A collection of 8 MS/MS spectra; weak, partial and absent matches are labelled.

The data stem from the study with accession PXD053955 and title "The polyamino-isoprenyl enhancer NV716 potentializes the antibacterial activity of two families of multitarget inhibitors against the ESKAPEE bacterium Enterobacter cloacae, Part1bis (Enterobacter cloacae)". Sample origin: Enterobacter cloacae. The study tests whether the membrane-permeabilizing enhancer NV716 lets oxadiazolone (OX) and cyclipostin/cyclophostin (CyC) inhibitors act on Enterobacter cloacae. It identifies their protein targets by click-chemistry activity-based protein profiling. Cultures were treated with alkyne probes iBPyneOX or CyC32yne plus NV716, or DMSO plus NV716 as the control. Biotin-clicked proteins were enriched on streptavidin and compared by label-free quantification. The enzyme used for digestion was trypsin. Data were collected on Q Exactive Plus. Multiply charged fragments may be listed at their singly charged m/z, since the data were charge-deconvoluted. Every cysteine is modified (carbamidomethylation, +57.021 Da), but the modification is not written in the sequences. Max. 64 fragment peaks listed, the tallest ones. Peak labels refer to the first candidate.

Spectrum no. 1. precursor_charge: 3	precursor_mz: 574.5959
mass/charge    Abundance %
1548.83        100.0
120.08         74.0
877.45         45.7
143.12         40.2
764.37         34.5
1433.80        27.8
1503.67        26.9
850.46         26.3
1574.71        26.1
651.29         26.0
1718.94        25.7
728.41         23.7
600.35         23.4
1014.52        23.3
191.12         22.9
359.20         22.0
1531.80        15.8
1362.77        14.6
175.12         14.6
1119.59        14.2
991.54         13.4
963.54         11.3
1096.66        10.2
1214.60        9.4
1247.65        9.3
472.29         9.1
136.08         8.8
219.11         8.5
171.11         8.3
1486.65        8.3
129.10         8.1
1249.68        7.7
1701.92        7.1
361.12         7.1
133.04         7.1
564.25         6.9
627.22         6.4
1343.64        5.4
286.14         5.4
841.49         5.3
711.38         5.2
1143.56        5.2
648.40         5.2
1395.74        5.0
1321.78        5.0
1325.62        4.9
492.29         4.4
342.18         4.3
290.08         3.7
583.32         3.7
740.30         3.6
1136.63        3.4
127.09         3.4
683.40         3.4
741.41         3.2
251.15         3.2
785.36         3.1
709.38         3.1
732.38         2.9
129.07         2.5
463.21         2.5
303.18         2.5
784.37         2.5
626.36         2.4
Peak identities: 175.12 y1+; 303.18 y3+; 463.21 y4+; 564.25 y5+; 651.29 y6+; 764.37 y7+; 877.45 y8+; 1014.52 y9+; 1143.56 y10+; 1214.60 y11+; 1343.64 y12+; 1503.67 y13+; 1574.71 y14+; 219.11 b2+; 1325.62 y12-H2O+; 1486.65 y13-NH3+; 191.12 a2+; 361.12 ACE internal; 120.08 immonium F; 133.04 immonium C(cam)
Best candidate: FACEAEHLLSTCGAR
Match confidence: confident
Modified residues: only the fixed ones
Molecular formula: C71H112N22O24S2
Explained intensity: 41%
Cleavages seen: 13 of 14
Protein: Anaerobic glycerol-3-phosphate dehydrogenase subunit B (glpB, A0A7H8UI39)

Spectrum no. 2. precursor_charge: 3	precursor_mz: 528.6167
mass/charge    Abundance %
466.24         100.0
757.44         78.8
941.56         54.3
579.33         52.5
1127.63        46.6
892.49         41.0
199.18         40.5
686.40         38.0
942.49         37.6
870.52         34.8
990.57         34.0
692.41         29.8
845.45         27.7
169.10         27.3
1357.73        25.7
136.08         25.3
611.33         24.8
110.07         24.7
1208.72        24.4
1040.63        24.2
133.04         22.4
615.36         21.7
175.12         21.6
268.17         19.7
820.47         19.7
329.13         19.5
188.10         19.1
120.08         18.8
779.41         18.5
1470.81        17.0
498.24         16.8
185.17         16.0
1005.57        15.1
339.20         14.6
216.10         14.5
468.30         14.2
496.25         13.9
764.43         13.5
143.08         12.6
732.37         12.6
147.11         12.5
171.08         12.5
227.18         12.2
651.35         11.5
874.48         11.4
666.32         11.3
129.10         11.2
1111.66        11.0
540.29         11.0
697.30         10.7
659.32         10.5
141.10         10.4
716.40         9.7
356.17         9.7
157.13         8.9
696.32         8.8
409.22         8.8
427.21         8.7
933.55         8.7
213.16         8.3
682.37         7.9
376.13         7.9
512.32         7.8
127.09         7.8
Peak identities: 147.11 y1+; 468.30 y4+; 615.36 y5+; 686.40 y6+; 757.44 y7+; 870.52 y8+; 941.56 y9+; 1040.63 y10+; 1111.66 y11+; 1208.72 y12+; 216.10 b2+; 376.13 b3+; 129.10 y1-H2O+; 696.32 b7-H2O+; 697.30 b7-NH3+; 188.10 a2+; 268.17 PAV internal; 329.13 CPA internal; 339.20 PAVA internal; 356.17 AFH internal; 427.21 AAFH internal; 110.07 immonium H; 120.08 immonium F; 133.04 immonium C(cam)
Best candidate: NTCPAVALAAFHALK
Match confidence: confident
Modified residues: only the fixed ones
Molecular formula: C71H114N20O19S
Explained intensity: 38%
Cleavages seen: 11 of 14
Protein: mannose-1-phosphate guanylyltransferase (HWQ14_12995, A0A7H8UFG3)

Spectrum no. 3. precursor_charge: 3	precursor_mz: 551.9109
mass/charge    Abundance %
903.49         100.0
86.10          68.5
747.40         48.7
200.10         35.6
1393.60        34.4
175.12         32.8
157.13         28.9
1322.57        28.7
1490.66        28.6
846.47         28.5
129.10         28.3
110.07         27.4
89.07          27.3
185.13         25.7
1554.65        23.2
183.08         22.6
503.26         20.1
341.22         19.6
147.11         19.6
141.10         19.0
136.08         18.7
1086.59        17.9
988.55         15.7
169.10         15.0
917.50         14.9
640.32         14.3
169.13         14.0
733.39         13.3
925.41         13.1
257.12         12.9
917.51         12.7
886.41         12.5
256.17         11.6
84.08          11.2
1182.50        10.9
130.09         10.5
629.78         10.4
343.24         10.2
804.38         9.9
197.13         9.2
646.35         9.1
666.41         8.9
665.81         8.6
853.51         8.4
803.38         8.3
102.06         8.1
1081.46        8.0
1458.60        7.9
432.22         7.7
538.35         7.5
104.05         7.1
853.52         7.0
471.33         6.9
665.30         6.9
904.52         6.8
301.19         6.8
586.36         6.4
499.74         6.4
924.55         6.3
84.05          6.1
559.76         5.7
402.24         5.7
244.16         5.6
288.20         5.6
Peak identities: 175.12 y1+; 432.22 y3+; 503.26 y4+; 640.32 y5+; 803.38 y6+; 1081.46 y8+; 1182.50 y9+; 1554.65 y13+; 197.13 b2+; 886.41 y7-CH4SO+; 1322.57 y11-CH4SO+; 1393.60 y12-CH4SO+; 1490.66 y13-CH4SO+; 169.13 a2+; 84.05 immonium E-H2O; 102.06 immonium E; 104.05 immonium M; 110.07 immonium H; 136.08 immonium Y
Best candidate: VPAGM(ox)TMM(ox)YHAQER
Match confidence: likely
Other contenders: VPAGM(ox)TM(ox)MYHAQER - unlikely

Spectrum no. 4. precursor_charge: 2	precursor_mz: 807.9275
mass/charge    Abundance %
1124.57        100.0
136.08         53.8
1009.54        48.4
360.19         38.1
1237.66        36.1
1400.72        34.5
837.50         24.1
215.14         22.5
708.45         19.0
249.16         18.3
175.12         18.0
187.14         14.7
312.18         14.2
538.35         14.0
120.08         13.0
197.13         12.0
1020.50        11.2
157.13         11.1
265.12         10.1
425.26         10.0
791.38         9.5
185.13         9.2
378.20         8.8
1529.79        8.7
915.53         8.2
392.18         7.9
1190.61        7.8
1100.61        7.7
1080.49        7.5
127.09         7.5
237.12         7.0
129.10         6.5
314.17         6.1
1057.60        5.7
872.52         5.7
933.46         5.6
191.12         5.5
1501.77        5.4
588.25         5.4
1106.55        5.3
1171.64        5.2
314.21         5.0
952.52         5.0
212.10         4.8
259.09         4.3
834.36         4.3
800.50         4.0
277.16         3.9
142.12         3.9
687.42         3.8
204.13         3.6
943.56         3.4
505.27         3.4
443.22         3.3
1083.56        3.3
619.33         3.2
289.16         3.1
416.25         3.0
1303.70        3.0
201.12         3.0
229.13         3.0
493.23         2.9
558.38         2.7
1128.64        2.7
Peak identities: 175.12 y1+; 312.18 y2+; 425.26 y3+; 538.35 y4+; 708.45 y6+; 837.50 y7+; 952.52 y8+; 1009.54 y9+; 505.27 y9++; 1124.57 y10+; 1237.66 y11+; 619.33 y11++; 1400.72 y12+; 1501.77 y13+; 215.14 b2+; 378.20 b3+; 1190.61 b11+; 197.13 b2-H2O+; 360.19 b3-H2O+; 187.14 a2+; 237.12 TY-CO internal; 249.16 YI-CO internal; 265.12 TY internal; 277.16 YI internal; 392.18 YID internal; 493.23 TYID internal; 136.08 immonium Y
Best candidate: ITYIDGDEGILLHR
Match confidence: confident
Modified residues: none
Molecular formula: C72H115N19O23
Explained intensity: 72%
Cleavages seen: 12 of 13

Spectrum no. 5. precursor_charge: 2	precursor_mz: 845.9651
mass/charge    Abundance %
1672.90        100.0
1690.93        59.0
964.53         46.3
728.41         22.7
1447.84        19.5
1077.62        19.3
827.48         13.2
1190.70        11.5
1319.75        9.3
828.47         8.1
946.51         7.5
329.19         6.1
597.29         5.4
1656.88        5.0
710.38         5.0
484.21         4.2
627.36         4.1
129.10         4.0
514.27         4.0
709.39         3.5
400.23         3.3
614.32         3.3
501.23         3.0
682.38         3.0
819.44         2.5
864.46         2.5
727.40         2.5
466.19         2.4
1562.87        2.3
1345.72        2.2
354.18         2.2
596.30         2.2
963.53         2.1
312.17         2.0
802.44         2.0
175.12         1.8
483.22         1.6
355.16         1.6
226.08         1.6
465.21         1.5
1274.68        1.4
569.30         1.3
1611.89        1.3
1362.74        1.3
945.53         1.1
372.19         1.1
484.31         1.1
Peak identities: 175.12 y1+; 329.19 y3+; 400.23 y4+; 514.27 y5+; 627.36 y6+; 728.41 y7+; 827.48 y8+; 964.53 y9+; 1077.62 y10+; 1190.70 y11+; 1319.75 y12+; 1447.84 y13+; 1562.87 y14+; 372.19 b3+; 501.23 b4+; 614.32 b5+; 727.40 b6+; 864.46 b7+; 963.53 b8+; 1362.74 b12+; 312.17 y3-NH3+; 226.08 b2-H2O+; 354.18 b3-H2O+; 355.16 b3-NH3+; 483.22 b4-H2O+; 484.21 b4-NH3+; 596.30 b5-H2O+; 597.29 b5-NH3+; 709.39 b6-H2O+; 710.38 b6-NH3+; 946.51 b8-NH3+; 1274.68 b11-NH3+; 1345.72 b12-NH3+; 1690.93 precursor+; 484.31 KELL internal
Best candidate: QDKELLHVTLNAPGR
Match confidence: confident
Modified residues: none
Molecular formula: C73H123N23O23
Explained intensity: 68%
Cleavages seen: 13 of 14
Protein: UDP-N-acetylmuramate--L-alanine ligase (murC, A0A7H8U970)

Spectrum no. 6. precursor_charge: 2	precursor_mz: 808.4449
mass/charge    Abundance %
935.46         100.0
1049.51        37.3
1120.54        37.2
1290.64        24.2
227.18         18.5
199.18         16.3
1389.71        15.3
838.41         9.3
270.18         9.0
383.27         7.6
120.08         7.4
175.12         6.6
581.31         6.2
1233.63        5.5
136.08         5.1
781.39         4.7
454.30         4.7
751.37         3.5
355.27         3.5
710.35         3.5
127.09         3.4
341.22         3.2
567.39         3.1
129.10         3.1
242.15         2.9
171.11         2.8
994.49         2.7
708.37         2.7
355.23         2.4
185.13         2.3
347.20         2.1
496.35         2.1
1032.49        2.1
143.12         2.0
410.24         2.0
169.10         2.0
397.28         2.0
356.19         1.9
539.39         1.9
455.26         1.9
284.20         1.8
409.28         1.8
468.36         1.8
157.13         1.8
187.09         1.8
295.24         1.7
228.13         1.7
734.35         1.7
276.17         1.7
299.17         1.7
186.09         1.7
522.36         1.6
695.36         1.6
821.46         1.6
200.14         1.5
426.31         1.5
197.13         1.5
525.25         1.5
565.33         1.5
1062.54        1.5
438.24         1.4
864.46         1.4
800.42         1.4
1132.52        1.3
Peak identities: 175.12 y1+; 276.17 y2+; 347.20 y3+; 581.31 y5+; 710.35 y6+; 781.39 y7+; 838.41 y8+; 935.46 y9+; 1049.51 y10+; 525.25 y10++; 1120.54 y11+; 1233.63 y12+; 1290.64 y13+; 1389.71 y14+; 695.36 y14++; 227.18 b2+; 383.27 b4+; 496.35 b5+; 567.39 b6+; 1032.49 y10-NH3+; 199.18 a2+; 355.27 a4+; 468.36 a5+; 539.39 a6+; 143.12 GL-CO internal; 157.13 LA-CO internal; 171.11 GL internal; 185.13 LA internal; 186.09 AN internal; 242.15 GLA internal; 270.18 IVG internal; 299.17 LAN internal; 341.22 VGLA internal; 356.19 GLAN internal; 136.08 immonium Y
Best candidate: LIVGLANPGAEYAATR
Match confidence: confident
Modified residues: none
Molecular formula: C72H118N20O22
Explained intensity: 84%
Cleavages seen: 13 of 15
Protein: Peptidyl-tRNA hydrolase (pth, A0ABD0C163)

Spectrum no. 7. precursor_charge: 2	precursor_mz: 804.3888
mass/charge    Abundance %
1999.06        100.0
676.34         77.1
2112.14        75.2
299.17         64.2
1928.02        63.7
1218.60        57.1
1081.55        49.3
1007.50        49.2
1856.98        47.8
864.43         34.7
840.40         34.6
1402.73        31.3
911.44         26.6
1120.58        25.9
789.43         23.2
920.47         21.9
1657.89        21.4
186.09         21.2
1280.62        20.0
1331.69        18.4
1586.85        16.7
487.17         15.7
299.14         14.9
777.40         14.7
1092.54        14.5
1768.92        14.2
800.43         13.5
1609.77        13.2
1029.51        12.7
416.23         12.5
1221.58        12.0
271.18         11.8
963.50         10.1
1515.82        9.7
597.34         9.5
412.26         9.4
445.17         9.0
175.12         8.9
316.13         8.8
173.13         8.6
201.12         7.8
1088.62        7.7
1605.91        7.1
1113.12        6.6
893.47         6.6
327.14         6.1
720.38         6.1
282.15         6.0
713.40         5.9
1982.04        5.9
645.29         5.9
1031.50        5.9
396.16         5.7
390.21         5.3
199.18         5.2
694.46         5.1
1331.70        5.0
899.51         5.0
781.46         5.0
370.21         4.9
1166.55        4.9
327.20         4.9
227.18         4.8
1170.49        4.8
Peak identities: 175.12 y1+; 720.38 y6+; 777.40 y7+; 864.43 y8+; 963.50 y9+; 1092.54 y10+; 1221.58 y11+; 201.12 b2+; 645.29 b5+; 713.40 y7-CH4SO+; 800.43 y8-CH4SO+; 173.13 a2+
Best candidate: TVWEEVSGGLDIM(ox)R
Match confidence: probable
Modified residues: oxidation on M13
Molecular formula: C69H110N18O24S
Explained intensity: 11%
Cleavages seen: 8 of 13

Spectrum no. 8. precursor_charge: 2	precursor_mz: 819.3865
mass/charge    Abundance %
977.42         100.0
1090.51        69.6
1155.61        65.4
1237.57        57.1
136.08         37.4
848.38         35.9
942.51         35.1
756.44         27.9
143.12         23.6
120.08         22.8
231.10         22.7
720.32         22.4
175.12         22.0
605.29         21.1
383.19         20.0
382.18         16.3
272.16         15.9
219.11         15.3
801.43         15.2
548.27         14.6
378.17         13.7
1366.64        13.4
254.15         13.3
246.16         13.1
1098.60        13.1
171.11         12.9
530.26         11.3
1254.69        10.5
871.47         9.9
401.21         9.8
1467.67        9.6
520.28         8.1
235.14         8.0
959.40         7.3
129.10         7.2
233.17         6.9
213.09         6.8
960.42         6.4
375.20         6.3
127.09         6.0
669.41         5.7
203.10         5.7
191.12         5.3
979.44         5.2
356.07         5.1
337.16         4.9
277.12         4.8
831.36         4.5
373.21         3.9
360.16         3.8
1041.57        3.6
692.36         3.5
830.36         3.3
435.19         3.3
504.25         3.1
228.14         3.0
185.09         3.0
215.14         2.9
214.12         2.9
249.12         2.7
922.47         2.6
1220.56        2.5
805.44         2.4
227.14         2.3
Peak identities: 175.12 y1+; 246.16 y2+; 375.20 y3+; 504.25 y4+; 605.29 y5+; 720.32 y6+; 848.38 y7+; 977.42 y8+; 1090.51 y9+; 1237.57 y10+; 1467.67 y12+; 171.11 b2+; 272.16 b3+; 401.21 b4+; 548.27 b5+; 830.36 y7-H2O+; 831.36 y7-NH3+; 959.40 y8-H2O+; 1220.56 y10-NH3+; 254.15 b3-H2O+; 383.19 b4-H2O+; 530.26 b5-H2O+; 143.12 a2+; 373.21 a4+; 520.28 a5+; 203.10 TE-CO internal; 213.09 TE-H2O internal; 215.14 IT internal; 231.10 TE internal; 249.12 EF-CO internal; 277.12 EF internal; 360.16 TEF-H2O internal; 378.17 TEF internal; 120.08 immonium F
Best candidate: GITEFIEQDTEEAR
Match confidence: confident
Modified residues: none
Molecular formula: C69H108N18O28
Explained intensity: 63%
Cleavages seen: 12 of 13